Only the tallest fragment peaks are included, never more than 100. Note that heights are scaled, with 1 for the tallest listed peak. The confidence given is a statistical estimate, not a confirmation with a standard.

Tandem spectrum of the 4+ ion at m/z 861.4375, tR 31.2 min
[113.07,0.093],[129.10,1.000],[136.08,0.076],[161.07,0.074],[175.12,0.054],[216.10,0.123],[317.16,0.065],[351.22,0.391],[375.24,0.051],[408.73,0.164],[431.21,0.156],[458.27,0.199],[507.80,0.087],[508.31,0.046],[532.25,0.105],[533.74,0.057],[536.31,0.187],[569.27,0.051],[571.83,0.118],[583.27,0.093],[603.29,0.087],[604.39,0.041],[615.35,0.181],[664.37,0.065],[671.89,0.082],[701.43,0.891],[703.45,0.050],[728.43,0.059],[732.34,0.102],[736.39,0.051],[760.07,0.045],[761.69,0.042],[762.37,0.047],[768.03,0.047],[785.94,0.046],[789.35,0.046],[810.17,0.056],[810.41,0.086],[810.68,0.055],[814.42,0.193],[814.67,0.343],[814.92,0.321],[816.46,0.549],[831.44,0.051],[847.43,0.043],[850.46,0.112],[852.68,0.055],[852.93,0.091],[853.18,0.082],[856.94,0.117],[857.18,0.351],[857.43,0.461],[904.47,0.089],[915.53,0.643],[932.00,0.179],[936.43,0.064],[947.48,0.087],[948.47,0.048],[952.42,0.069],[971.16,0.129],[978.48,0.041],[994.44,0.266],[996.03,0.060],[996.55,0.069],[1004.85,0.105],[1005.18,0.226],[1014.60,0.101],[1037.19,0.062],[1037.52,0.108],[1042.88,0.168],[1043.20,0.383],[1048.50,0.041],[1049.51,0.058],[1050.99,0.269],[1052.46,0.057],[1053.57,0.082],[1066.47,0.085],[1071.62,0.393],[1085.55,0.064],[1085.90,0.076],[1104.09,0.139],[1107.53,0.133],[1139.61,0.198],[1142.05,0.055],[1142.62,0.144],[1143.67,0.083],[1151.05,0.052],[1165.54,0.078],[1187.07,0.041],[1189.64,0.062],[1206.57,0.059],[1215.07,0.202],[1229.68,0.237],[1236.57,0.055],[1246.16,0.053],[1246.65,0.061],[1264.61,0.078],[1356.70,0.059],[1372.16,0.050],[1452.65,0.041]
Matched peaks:
701.43,y6+
915.53,y8+
816.46,y7+
857.43,p-NH3++++ isotope
1071.62,y10+
351.22,y6++
857.18,p-NH3++++
814.67,y30++++ isotope
814.92,y30++++ 2nd isotope
1050.99,b19++
994.44,b18++
1229.68,y12+
1005.18,y28+++ isotope
1215.07,b23++
458.27,y8++
1139.61,y21++
814.42,y30++++
536.31,y10++
615.35,y12++
932.00,y17++
408.73,y7++
431.21,b4+
1104.09,y20++
1107.53,b20++
971.16,y27+++
216.10,NT internal
571.83,y11++
856.94,p-H2O++++
850.46,y16++
1004.85,y28+++
532.25,b5+
732.34,b7+
1014.60,y9+
583.27,b11++
904.47,y25+++
947.48,y26+++
507.80,y9++
603.29,b6+
1066.47,b10+
671.89,y13++
1053.57,y19++
1165.54,b11+
1264.61,b24++
136.08,immonium Y
161.07,a2+
952.42,b9+
317.16,b3+
664.37,y18+++
1085.55,y30+++
1206.57,b23-NH3++
728.43,y14++
533.74,b10++
1142.05,b21-H2O++
1236.57,b12+
175.12,y1+
1246.16,y23++
1151.05,b21++
375.24,y3+
736.39,y20+++
785.94,y15++
789.35,b8+
760.07,y21+++
1452.65,b14+
Putative peptide: GMKNTAEGYNVATDKYEDLLSAGVVDPTKVTR (confidence 0.99)
Theoretical neutral mass: 3441.7086 Da; Backbone bonds with an ion: 27 of 31; Protein: Chaperonin GroEL (groEL, B2UKV8); Organism: Akkermansia muciniphila

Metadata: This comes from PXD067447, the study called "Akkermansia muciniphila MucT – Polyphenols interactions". Derived from Akkermansia muciniphila ATCC BAA-835. The sample: strain: MucT (ATCC BAA-835); material: cells; medium: basal medium; treatment: vehicle control; time: 21 h. Peptides were generated by digestion with trypsin. Note that the data were acquired on Orbitrap Exploris 480 with HCD fragmentation.